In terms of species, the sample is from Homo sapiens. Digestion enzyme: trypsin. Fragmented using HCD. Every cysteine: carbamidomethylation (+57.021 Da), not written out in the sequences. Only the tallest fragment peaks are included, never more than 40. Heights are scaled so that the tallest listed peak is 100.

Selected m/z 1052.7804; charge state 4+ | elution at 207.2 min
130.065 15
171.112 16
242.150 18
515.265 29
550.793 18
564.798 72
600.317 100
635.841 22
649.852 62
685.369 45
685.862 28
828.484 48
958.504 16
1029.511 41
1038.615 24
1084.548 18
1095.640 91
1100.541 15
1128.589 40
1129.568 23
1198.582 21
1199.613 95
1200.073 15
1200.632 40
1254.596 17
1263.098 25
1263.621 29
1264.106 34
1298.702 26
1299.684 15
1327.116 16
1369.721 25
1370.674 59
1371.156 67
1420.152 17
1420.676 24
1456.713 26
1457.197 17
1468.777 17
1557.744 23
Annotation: 828.484 y8; 1038.615 y10; 1095.640 y11; 1198.582 y21^2; 1263.098 y22^2; 1327.116 y23^2; 1370.674 y24^2; 1029.511 b9; 515.265 b9^2; 1128.589 b10; 564.798 b10^2; 1199.613 b11; 600.317 b11^2; 1298.702 b12; 649.852 b12^2; 1369.721 b13; 685.369 b13^2; 1468.777 b14; 1254.596 y22-NH3^2; 171.112 int AV; 242.150 int AVA
Top hit: TELSERELAVAVAVSQENDEENEERWVGPLPVEATLAK - strong
Explained intensity: 66%
Cleavages seen: 12 of 37